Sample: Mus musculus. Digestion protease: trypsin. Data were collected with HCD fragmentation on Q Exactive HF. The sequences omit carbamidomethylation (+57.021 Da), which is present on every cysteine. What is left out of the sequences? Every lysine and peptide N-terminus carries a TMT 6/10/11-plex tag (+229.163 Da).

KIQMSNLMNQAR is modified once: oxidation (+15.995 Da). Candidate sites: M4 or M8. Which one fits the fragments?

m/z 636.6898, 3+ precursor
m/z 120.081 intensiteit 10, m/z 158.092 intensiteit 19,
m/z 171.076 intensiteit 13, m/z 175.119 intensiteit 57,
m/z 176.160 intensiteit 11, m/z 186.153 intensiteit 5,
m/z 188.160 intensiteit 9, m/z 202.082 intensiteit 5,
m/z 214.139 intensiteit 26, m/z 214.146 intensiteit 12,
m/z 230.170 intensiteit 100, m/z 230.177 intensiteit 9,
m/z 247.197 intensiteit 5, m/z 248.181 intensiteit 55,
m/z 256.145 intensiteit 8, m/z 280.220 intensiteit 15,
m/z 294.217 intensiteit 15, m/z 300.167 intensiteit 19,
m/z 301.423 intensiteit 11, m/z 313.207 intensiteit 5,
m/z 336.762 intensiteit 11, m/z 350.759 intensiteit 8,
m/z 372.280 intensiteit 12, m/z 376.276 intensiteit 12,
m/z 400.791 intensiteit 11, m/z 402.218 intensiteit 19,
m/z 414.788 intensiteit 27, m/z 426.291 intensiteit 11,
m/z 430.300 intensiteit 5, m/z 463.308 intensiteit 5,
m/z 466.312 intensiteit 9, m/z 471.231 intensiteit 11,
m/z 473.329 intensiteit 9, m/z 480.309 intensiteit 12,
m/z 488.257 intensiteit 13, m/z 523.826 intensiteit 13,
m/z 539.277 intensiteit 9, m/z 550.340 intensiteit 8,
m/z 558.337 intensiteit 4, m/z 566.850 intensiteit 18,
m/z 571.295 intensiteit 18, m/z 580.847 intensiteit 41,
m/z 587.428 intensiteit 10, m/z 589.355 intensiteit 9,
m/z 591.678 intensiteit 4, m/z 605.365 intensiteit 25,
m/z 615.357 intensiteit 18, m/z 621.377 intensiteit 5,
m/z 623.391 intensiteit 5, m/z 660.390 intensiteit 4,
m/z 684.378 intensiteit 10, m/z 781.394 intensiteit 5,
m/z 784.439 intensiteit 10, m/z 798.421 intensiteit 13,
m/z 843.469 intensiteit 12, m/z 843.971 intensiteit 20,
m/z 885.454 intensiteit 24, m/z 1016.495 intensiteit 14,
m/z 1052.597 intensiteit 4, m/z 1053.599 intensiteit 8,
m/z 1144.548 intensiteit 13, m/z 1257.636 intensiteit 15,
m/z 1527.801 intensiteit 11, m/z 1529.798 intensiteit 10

Modification at M8 explains b4^2 at 480.309, b5^2 at 523.826 and b6^2 at 580.847; modification at M4 does not. KIQMSNLM(+15.99)NQAR, with M8 as the site.

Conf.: firm, 99%
Peak annotations:
mz,ion
158.092,y1-17
175.119,y1
230.170,intact tag
294.217,b1^2
350.759,b2^2
414.788,b3^2
471.231,y4-17
480.309,b4^2
488.257,y4
523.826,b5^2
571.295,y5-64
580.847,b6^2
587.428,b1
615.357,p-64^3
684.378,y6-64
798.421,y7-64
885.454,y8-64
1016.495,y9-64
1144.548,y10-64
1257.636,y11-64